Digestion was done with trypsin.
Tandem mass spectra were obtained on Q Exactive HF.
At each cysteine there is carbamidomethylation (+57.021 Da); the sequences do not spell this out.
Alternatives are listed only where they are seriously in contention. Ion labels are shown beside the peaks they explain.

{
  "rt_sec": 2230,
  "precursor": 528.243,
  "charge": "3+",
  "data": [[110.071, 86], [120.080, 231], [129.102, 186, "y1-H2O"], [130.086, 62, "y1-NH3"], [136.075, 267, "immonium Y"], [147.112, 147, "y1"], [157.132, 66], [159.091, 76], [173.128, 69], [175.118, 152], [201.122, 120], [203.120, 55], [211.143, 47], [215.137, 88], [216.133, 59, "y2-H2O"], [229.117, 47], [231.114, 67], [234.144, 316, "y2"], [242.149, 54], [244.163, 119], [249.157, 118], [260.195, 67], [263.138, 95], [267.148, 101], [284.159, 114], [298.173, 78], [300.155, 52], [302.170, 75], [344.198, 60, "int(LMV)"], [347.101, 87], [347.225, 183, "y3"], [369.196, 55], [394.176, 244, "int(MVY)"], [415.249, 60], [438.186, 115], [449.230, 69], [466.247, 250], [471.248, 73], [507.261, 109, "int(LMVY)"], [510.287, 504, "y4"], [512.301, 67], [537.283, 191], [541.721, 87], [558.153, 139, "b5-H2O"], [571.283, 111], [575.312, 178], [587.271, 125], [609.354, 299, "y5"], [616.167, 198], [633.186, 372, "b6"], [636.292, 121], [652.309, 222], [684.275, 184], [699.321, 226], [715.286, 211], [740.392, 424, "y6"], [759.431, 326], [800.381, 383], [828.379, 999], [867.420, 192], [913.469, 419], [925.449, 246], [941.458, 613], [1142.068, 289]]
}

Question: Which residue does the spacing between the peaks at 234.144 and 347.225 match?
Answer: The observed gap, 113.081, agrees with the residue mass of leucine or isoleucine (L/I), 113.084.

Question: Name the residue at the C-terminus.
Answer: The residue is lysine (K).

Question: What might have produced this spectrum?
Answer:
* NCDADGPLMVYISK: firm

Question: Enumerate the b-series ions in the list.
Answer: b6.

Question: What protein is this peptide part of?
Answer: Elongation factor Tu, chloroplastic (PPAR00522_LOCUS3207, A0A6U0UDS7, Polytomella parva), residues 371 to 384.